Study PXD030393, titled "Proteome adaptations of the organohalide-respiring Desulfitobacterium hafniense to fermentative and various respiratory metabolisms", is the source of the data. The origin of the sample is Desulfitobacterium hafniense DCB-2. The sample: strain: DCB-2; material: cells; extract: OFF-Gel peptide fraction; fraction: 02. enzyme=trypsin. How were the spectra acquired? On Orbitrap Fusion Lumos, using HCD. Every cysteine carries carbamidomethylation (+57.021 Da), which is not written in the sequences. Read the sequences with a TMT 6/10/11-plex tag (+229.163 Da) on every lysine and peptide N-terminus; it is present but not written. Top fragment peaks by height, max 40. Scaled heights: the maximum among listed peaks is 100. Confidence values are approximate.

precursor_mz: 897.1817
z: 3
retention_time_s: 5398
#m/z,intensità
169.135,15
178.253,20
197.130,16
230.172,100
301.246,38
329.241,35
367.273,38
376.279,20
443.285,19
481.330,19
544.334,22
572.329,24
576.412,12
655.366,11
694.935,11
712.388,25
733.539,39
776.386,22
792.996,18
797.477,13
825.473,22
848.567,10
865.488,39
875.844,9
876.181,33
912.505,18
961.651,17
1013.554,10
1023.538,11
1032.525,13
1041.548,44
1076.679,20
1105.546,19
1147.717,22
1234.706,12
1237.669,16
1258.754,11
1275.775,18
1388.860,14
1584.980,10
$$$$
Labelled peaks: 376.28 y1 +K | 733.54 y2 +K | 367.27 y2²⁺ | 848.57 y3 +D | 961.65 y4 +L | 481.33 y4²⁺ | 1076.68 y5 +D | 1147.72 y6 +A | 1275.78 y7 +Q | 1388.86 y8 +I | 694.94 y8²⁺ | 1584.98 y10 +PV | 793.00 y10²⁺ | 329.24 b1 +V | 443.29 b2 +N | 572.33 b3 +E | 776.39 b5 +M[Oxidation]G | 1105.55 b8 +LSE | 1258.75 y7-NH3 | 655.37 b4-CH4SO | 712.39 b5-CH4SO | 825.47 b6-CH4SO | 912.51 b7-CH4SO | 1041.55 b8-CH4SO | 1237.67 b10-CH4SO | 301.25 a1 | 544.33 a3 | 875.84 precursor-CH4SO³⁺ | 169.14 internal PV-CO | 197.13 internal PV | 230.17 tag ion
Putative peptide: VNEM[Oxidation]GLSEPVIQADLDKK (99%)
Mods: oxidation on M4
Molecular formula: C109[13C]12H204N25[15N]3O37S
Bond coverage: 13 of 17
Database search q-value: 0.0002
Taxon: Desulfitobacterium hafniense